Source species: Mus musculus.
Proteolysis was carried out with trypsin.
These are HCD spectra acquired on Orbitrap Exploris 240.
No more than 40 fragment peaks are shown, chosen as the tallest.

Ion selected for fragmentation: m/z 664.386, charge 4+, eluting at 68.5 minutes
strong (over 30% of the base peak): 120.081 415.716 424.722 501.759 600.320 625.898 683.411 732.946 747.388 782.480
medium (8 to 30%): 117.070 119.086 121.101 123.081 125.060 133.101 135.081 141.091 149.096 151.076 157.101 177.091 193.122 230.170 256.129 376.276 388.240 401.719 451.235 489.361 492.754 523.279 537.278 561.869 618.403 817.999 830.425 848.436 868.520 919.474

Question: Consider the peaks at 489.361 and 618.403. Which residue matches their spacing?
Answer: The two peaks differ by 129.042; this matches glutamate (E), residue mass 129.043.

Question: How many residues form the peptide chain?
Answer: A total of 19 residues.

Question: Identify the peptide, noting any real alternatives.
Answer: [TMT6plex]-SAPDFTATAVVDGAFK[TMT6plex]EIK[TMT6plex] [confident]

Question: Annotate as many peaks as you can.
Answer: y7²⁺ = 625.898, b4 = 600.320, b5 = 747.388, y9²⁺ = 732.946, y8²⁺ = 683.411, immonium F = 120.081, y10²⁺ = 782.480, b2 = 388.240, y1 = 376.276, b6 = 848.436, tag ion = 230.170, y5²⁺ = 561.869, b6-H2O = 830.425, y11²⁺ = 817.999, y2 = 489.361, y3 = 618.403, y12²⁺ = 868.520, b7 = 919.474

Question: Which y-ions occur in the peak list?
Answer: y1, y2, y3, y5, y7, y8, y9, y10, y11 and y12.

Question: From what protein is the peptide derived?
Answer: Peroxiredoxin-2 (Prdx2, Q61171), residues 11 to 29.

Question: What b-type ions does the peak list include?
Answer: b2, b4, b5, b6 and b7.